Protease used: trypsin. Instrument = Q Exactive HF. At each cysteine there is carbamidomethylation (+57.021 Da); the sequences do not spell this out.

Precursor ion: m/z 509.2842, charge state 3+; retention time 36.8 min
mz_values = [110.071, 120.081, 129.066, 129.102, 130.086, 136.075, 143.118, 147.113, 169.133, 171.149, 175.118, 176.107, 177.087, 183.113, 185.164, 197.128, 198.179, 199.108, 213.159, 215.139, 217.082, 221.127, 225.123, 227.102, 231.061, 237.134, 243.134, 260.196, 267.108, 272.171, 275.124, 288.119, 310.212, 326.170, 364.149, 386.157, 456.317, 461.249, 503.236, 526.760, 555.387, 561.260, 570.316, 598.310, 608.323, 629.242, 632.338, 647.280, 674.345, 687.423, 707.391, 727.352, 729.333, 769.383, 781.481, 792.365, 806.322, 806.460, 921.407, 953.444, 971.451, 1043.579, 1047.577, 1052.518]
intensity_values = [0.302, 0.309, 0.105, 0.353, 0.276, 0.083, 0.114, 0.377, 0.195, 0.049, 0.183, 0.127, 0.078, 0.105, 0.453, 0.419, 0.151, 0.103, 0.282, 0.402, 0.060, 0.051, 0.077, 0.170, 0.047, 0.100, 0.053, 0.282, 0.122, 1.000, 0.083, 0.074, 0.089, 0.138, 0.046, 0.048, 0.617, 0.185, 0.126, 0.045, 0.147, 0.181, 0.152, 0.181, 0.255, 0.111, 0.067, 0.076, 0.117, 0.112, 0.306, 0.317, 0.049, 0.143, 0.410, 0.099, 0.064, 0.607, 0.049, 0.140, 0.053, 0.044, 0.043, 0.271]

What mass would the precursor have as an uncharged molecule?
1524.831 Da [(m/z − 1.00728) × 3].

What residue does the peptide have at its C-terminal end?
K (lysine).

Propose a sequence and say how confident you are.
{"EIVHHEPEVPVIK": "99%"}

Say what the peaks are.
456.317 y4 | 781.481 y7 | 215.139 a2 | 147.113 y1 | 129.102 y1-18 | 727.352 b6-18 | 110.071 immonium H | 260.196 y2 | 130.086 y1-17 | 1052.518 b9-18 | 461.249 b4-18 | 598.310 b5-18 | 555.387 y5 | 953.444 b8-18 | 326.170 int. PEV | 503.236 int. VHHE | 310.212 int. PVI | 225.123 b2-18 | 971.451 b8 | 243.134 b2 | 526.760 b9-18(2+) | 1047.577 y9

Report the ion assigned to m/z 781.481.
The signal at m/z 781.481 is annotated y7: the last 7 residues (PEVPVIK), charge 1+.

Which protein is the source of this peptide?
60S ribosomal protein L7a (A0A3Q0KV34), residues 16 to 28.

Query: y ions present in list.
y1, y2, y4, y5, y7 and y9.

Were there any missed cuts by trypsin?
Missed cleavages: none.